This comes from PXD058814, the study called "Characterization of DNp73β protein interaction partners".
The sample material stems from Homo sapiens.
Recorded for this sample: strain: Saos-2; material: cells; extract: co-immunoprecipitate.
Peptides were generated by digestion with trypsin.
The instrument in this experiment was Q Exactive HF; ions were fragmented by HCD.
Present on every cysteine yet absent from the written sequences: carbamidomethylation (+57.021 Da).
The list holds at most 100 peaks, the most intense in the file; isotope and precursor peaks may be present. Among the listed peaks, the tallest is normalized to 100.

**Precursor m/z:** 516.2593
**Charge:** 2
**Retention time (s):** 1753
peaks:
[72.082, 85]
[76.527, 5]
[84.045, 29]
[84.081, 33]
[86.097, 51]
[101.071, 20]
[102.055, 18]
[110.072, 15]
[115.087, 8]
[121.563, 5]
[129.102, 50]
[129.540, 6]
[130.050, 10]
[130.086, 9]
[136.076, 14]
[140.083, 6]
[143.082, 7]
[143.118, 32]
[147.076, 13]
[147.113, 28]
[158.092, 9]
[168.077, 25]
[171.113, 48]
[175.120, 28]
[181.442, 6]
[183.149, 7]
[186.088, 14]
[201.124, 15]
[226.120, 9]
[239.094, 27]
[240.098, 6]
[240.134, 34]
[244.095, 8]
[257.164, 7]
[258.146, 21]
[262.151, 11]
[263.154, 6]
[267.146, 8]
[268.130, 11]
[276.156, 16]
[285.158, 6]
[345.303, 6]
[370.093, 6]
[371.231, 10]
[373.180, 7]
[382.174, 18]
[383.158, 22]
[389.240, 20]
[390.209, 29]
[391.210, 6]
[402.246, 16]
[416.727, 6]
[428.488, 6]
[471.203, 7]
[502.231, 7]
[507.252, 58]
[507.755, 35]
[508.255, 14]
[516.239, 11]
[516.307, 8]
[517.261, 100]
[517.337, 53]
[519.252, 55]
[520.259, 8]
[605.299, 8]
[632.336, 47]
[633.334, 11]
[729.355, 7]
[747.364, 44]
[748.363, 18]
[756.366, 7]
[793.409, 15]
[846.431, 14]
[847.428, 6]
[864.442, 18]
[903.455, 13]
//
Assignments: 175.120 y(1)+ +R, 262.151 y(2)+ +S, 390.209 y(3)+ +Q, 519.252 y(4)+ +E, 632.336 y(5)+ +L, 747.364 y(6)+ +D, 846.431 y(7)+ +V, 903.455 y(8)+ +G, 186.088 b(2)+ +QG, 285.158 b(3)+ +V, 373.180 y(3)-NH3+, 502.231 y(4)-NH3+, 729.355 y(6)-H2O+, 168.077 b(2)-H2O+, 267.146 b(3)-H2O+, 268.130 b(3)-NH3+, 382.174 b(4)-H2O+, 383.158 b(4)-NH3+, 101.071 a(1)+, 158.092 a(2)+, 257.164 a(3)+, 507.252 prec-H2O++, 72.082 imm. V, 84.045 imm. E-H2O, 86.097 imm. L/I, 102.055 imm. E, 391.210 y(3)+ isotope, 507.755 prec-H2O++ isotope, 508.255 prec-H2O++ 2nd isotope, 520.259 y(4)+ isotope, 633.334 y(5)+ isotope, 748.363 y(6)+ isotope, 847.428 y(7)+ isotope
Leading candidate: QGVDLEQSR
Confidence in the match: confident, 99%
Modifications: none; Precursor error: -0.3 ppm; Matched intensity: 50%; Source protein: Protein phosphatase 1 regulatory subunit 12B (PPP1R12B, O60237); Protein positions: 180-188; Order taken from the database: none